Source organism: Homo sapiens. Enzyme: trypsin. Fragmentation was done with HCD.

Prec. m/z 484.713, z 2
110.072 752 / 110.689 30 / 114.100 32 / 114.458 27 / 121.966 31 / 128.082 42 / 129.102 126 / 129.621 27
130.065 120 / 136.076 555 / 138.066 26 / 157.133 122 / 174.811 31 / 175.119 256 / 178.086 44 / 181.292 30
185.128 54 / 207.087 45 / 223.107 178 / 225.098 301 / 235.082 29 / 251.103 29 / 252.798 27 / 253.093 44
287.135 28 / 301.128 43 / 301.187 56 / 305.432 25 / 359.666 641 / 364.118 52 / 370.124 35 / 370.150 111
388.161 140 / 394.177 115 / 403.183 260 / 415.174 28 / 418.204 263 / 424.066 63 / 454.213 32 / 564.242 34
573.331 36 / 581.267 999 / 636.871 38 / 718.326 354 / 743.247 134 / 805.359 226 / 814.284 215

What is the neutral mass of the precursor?
M = (m/z − 1.00728) × 2 = 967.411 Da.

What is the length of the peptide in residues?
7 residues.

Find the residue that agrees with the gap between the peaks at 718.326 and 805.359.
Between the peaks lies a gap of 87.033, matching serine (S), for which the residue mass is 87.032.

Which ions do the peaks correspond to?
{"175.119": "y1 +R", "418.204": "y3 +NE", "581.267": "y4 +Y", "718.326": "y5 +H", "359.666": "y5^2", "805.359": "y6 +S", "403.183": "y6^2", "251.103": "b2 +YS", "388.161": "b3 +H", "287.135": "y2-17", "564.242": "y4-17", "394.177": "y6-18^2", "370.150": "b3-18", "223.107": "a2", "207.087": "int SH-18", "225.098": "int SH", "301.128": "int HY", "415.174": "int HYN", "110.072": "imm. H", "136.076": "imm. Y"}

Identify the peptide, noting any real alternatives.
YSHYNER
Confidence: almost certain, 99%

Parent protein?
Factor VII-activating protease (HABP2, Q14520), residues 398 to 404.